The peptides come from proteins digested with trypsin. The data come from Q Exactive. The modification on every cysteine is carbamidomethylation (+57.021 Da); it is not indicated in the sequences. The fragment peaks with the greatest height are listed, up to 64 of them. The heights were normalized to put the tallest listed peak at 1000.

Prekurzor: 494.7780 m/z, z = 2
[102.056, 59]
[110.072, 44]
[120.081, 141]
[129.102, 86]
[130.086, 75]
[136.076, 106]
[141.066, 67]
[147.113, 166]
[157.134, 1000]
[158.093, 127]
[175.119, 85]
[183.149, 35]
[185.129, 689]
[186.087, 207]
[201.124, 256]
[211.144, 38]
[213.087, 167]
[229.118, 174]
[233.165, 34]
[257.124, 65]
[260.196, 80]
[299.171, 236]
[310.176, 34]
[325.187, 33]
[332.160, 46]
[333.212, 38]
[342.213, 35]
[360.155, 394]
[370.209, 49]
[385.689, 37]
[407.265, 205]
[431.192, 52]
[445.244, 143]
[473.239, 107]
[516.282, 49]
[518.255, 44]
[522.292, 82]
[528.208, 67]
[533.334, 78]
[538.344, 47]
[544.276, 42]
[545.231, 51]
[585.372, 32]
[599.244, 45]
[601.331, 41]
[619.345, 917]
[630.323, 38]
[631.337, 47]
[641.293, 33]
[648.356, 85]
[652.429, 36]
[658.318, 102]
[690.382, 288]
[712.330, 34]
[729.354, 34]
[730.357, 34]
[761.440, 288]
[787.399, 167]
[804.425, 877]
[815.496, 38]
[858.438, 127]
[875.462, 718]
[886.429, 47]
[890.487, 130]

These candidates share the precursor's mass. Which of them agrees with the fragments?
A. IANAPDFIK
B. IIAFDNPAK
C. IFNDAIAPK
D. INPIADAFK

Answer: A (IANAPDFIK). b and y ions matched in the spectrum: 13 for A, 3 for B, 2 for C and 3 for D.

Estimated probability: 99%
Peaks accounted for: 157.13 is a2, 619.35 is y5, 804.43 is y7, 875.46 is y8, 185.13 is b2, 360.16 is internal PDF, 690.38 is y6, 299.17 is b3, 186.09 is internal AN, 407.27 is y3, 213.09 is internal PD, 787.40 is y7-NH3, 147.11 is y1, 120.08 is imm(F), 858.44 is y8-NH3, 158.09 is internal AN-CO, 473.24 is internal PDFI, 129.10 is y1-H2O, 522.29 is y4, 260.20 is y2, 130.09 is y1-NH3, 257.12 is internal ANA, 431.19 is internal APDF, 370.21 is b4, 601.33 is y5-H2O, 342.21 is a4, 712.33 is b7-NH3, 310.18 is y5 2+, 729.35 is b7